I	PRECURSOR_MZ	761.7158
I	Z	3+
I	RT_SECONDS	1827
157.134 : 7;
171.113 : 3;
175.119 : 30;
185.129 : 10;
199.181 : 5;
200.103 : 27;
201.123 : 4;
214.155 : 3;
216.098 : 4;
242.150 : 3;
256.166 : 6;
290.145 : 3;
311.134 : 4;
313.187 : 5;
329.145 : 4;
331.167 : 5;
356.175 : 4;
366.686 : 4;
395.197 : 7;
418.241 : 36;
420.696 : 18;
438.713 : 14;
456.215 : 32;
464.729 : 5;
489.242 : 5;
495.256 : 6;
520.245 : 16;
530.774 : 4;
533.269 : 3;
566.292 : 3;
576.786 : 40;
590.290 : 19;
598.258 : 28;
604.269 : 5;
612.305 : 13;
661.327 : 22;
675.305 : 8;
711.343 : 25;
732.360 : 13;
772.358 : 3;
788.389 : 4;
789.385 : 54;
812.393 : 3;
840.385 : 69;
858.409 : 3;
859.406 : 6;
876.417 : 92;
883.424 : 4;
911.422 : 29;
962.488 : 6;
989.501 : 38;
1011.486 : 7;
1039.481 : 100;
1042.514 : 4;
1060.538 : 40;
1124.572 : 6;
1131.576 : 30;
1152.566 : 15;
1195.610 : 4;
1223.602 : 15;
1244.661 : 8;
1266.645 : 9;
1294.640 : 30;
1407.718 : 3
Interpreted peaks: 175.119 -> y(1), 290.145 -> y(2), 418.241 -> y(3), 533.269 -> y(4), 590.290 -> y(5), 661.327 -> y(6), 331.167 -> y(6)^2, 732.360 -> y(7), 366.686 -> y(7)^2, 789.385 -> y(8), 395.197 -> y(8)^2, 876.417 -> y(9), 438.713 -> y(9)^2, 989.501 -> y(10), 495.256 -> y(10)^2, 1060.538 -> y(11), 530.774 -> y(11)^2, 1131.576 -> y(12), 566.292 -> y(12)^2, 1244.661 -> y(13), 598.258 -> b(5), 711.343 -> b(6), 356.175 -> b(6)^2, 840.385 -> b(7), 420.696 -> b(7)^2, 911.422 -> b(8), 456.215 -> b(8)^2, 1039.481 -> b(9), 520.245 -> b(9)^2, 1152.566 -> b(10), 576.786 -> b(10)^2, 1223.602 -> b(11), 612.305 -> b(11)^2, 1294.640 -> b(12), 1407.718 -> b(13), 772.358 -> y(8)-NH3, 858.409 -> y(9)-H2O, 812.393 -> a(7), 883.424 -> a(8), 1011.486 -> a(9), 1124.572 -> a(10), 1195.610 -> a(11), 1266.645 -> a(12), 157.134 -> internal LA-CO, 185.129 -> internal LA, 200.103 -> internal AQ, 201.123 -> internal LS, 214.155 -> internal QL-CO, 216.098 -> internal NT, 242.150 -> internal QL, 256.166 -> internal LAA, 311.134 -> internal EAQ-H2O, 313.187 -> internal AQL, 329.145 -> internal EAQ
Peptide candidates:
* [-17.0265]-QRNTDLEAQLAALSGAAGDKDR: 0.99
Mods: cyclisation to pyroglutamate on the N-terminus
Elemental formula: C93H155N31O36
Theoretical neutral mass: 2282.1251 Da
Mass error: +0.2 ppm
Share of listed intensity explained: 95%
Bonds covered: 17 of 21
From protein: Putative Outer membrane protein, OmpA/MotB family (NITMOv2_0198, A0A0K2G6R5)
Position in protein: 139-160
Neutral mass: 2282.126 Da
Order not fixed by the main ion series: Q1-D5

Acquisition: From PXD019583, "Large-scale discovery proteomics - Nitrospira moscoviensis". The sample originates from Nitrospira moscoviensis. Recorded for this sample: strain: M-1; genome: NZ_CP011801.1; material: cells; medium: NOB mineral salts medium with nitrite; setting: membrane bioreactor, steady state; extract: membrane protein fraction (DDM solubilised). Protein cleavage by trypsin. These spectra were measured on Q Exactive.